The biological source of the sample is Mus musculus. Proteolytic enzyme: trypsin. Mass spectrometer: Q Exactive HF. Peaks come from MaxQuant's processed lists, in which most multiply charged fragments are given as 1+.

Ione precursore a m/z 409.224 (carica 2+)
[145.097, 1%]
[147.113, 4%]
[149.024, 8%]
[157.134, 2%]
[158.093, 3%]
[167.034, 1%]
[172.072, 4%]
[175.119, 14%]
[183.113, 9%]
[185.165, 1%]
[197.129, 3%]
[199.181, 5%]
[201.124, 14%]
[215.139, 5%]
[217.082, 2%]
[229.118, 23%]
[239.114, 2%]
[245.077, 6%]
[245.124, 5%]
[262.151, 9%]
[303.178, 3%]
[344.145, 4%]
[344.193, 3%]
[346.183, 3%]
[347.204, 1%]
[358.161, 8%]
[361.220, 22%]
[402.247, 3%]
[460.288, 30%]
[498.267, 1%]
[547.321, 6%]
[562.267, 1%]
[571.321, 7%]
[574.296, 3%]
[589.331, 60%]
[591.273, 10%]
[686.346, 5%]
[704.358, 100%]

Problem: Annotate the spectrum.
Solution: y1 +R = 175.119, y2 +S = 262.151, y3 +V = 361.220, y4 +V = 460.288, y5 +E = 589.331, y6 +D = 704.358, b2 +ID = 229.118, b3 +E = 358.161, y1-NH3 = 158.093, y2-NH3 = 245.124, y3-NH3 = 344.193, y5-H2O = 571.321, y6-H2O = 686.346, a2 = 201.124, internal-DE-CO = 217.082, internal-DE = 245.077, internal-DEV = 344.145

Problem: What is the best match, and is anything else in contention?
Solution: IDEVVSR, 0.99

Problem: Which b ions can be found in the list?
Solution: b2 and b3.

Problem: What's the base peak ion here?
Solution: At m/z 704.358: y6, corresponding to the last 6 residues (DEVVSR), charge 1+.

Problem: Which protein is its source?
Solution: RNA demethylase ALKBH5 (Alkbh5, Q3TSG4), residues 108 to 114.

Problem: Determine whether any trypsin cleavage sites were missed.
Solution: None present.